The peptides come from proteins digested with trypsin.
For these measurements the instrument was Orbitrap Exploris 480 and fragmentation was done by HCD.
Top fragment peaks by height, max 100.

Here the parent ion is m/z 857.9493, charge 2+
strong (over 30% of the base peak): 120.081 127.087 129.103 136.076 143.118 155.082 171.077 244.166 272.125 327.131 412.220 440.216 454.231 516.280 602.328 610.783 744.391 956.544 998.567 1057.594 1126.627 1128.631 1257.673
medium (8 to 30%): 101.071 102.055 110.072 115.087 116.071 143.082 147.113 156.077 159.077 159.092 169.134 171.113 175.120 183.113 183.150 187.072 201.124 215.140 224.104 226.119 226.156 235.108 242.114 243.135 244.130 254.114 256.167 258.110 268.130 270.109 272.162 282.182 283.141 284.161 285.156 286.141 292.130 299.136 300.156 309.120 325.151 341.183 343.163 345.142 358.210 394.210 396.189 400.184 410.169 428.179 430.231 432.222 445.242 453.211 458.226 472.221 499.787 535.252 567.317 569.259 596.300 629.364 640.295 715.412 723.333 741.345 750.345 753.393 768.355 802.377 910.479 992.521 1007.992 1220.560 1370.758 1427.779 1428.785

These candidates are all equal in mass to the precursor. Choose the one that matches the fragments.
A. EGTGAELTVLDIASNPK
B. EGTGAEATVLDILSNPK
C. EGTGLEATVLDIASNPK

Option C, EGTGLEATVLDIASNPK. Matching the b and y ions to the spectrum gives 13 for A, 8 for B and 16 for C.

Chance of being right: 99%
Assigned peaks: 147.11 y1, 244.17 y2, 358.21 y3, 445.24 y4, 516.28 y5, 629.36 y6, 744.39 y7, 956.54 y9, 1057.59 y10, 1128.63 y11, 1257.67 y12, 1370.76 y13, 1427.78 y14, 187.07 b2, 345.14 b4, 458.23 b5, 129.10 y1-H2O, 226.16 y2-H2O, 341.18 y3-NH3, 270.11 b3-H2O, 327.13 b4-H2O, 440.22 b5-H2O, 569.26 b6-H2O, 640.30 b7-H2O, 741.35 b8-H2O, 102.06 a1, 159.08 a2, 430.23 a5, 272.16 int. TGL, 299.14 int. SNP, 300.16 int. GLE, 1428.79 y14+i